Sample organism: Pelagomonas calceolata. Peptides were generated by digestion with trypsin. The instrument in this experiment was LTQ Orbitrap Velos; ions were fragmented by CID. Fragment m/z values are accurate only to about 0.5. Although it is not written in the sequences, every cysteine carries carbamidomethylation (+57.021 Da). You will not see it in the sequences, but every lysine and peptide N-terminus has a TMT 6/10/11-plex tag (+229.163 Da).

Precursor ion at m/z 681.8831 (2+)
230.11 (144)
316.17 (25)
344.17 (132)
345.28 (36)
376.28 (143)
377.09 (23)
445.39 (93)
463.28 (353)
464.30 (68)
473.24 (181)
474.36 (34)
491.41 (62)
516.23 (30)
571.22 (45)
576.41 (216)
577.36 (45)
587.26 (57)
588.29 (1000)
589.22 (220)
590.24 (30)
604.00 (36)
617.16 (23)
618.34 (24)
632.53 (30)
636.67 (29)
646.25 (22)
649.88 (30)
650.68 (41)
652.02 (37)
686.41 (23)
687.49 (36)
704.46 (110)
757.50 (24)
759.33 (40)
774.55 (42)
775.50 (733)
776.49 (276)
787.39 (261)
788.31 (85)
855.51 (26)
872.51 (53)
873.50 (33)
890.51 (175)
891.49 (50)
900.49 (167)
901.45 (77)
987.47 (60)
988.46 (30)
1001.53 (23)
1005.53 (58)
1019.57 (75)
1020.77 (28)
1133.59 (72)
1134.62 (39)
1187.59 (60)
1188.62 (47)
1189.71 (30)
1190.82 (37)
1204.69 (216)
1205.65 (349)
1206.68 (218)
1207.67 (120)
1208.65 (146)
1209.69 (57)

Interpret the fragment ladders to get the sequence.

The 2+ precursor ion, m/z 681.8831, has neutral mass 1361.752 Da.

y ladder as read from the C-terminus, with water plus a proton (19.018) as the base:
y1 376.28: +357.26 = K(+229.16)
y2 463.28: +87.00 = S
y3 576.41: +113.13 = L/I
y4 704.46: +128.05 = Q
y5 775.50: +71.04 = A
y6 890.51: +115.01 = D
y7 1019.57: +129.06 = E
From the end of the y ladder to the whole peptide (MH+): 343.19 = N with the terminal +229.16

b fragments, read from the N-terminus, starting with one proton (1.007):
b1 344.17: +343.16 = N with the terminal +229.16
b2 473.24: +129.07 = E
b3 588.29: +115.05 = D
b5 787.39: +199.10 = a gap that could be A + Q
b6 900.49: +113.10 = L/I
b7 987.47: +86.98 = S
Delta mass, final b ion to full peptide (MH+ minus water): 357.28 = K(+229.16)

It matches NEDAQISK, which is 1361.756 Da by calculation. The ladders do not distinguish L from I.

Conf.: 99%
Interpreted peaks:
m/z 588.29: b(3)
m/z 775.50: y(5)
m/z 463.28: y(2)
m/z 776.49: y(5) isotope
m/z 787.39: b(5)
m/z 589.22: b(3) isotope
m/z 576.41: y(3)
m/z 473.24: b(2)
m/z 890.51: y(6)
m/z 900.49: b(6)
m/z 376.28: y(1)
m/z 344.17: b(1)
m/z 704.46: y(4)
m/z 445.39: a(2) or y(2)-H2O
m/z 788.31: b(5) isotope
m/z 901.45: b(6) isotope
m/z 1019.57: y(7)
m/z 464.30: y(2) isotope
m/z 987.47: b(7)
m/z 891.49: y(6) isotope
m/z 571.22: b(3)-NH3
m/z 577.36: y(3) isotope
m/z 687.49: y(4)-NH3
m/z 474.36: b(2) isotope
m/z 988.46: b(7) isotope
m/z 316.17: a(1)
m/z 757.50: y(5)-H2O
m/z 377.09: y(1) isotope
m/z 1001.53: y(7)-H2O
m/z 686.41: y(4)-H2O